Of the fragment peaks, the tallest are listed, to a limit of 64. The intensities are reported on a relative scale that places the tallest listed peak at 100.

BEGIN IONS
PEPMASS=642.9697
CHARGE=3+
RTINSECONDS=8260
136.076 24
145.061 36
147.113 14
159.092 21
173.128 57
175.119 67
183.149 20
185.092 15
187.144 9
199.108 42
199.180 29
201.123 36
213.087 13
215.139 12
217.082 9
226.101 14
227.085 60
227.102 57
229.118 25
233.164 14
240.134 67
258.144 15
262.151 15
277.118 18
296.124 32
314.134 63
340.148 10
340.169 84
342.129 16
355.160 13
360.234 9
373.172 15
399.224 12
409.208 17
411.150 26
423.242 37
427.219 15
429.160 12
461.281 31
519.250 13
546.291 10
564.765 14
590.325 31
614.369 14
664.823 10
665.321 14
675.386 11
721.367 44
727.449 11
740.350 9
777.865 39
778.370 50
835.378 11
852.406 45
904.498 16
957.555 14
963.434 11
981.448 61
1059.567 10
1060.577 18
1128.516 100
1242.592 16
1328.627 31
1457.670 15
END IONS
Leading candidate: GSLDPESIFEMMETGKR
Probability: 0.99
Mods: none
Calculated monoisotopic mass: 1925.8863 Da
Precursor error: +0.5 ppm
Explained intensity: 51%
Bonds covered: 13 of 16
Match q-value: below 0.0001
Organism: Homo sapiens
Neutral mass: 1925.887 Da
Annotated peaks: y1 175.119; y3 360.234; y4 461.281; y5 590.325; y6 721.367; y7 852.406; y8 981.448; y9 1128.516; y9^2+ 564.765; y11 1328.627; y11^2+ 664.823; y12 1457.670; y13^2+ 777.865; y14^2+ 835.378; b2 145.061; b3 258.144; b4 373.172; y8-H2O 963.434; b3-H2O 240.134; b4-H2O 355.160; int(PES-H2O) 296.124; int(PES) 314.134; int(DPE) 342.129; int(PESI) 427.219; int(DPES) 429.160; y11^2+ isotope 665.321; y13^2+ isotope 778.370

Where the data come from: The study's record names Escherichia coli and Homo sapiens. Recorded for this sample: strain: A549; material: cells; treatment: 4% formaldehyde fixation + 0.1% Triton X-100 permeabilization; dose: 1 mM labeling reagent; time: 30 min labeling; medium: Ham's F-12K with 10% FBS. The digesting enzyme was trypsin. The spectra come from Orbitrap Eclipse, and fragmentation was by HCD.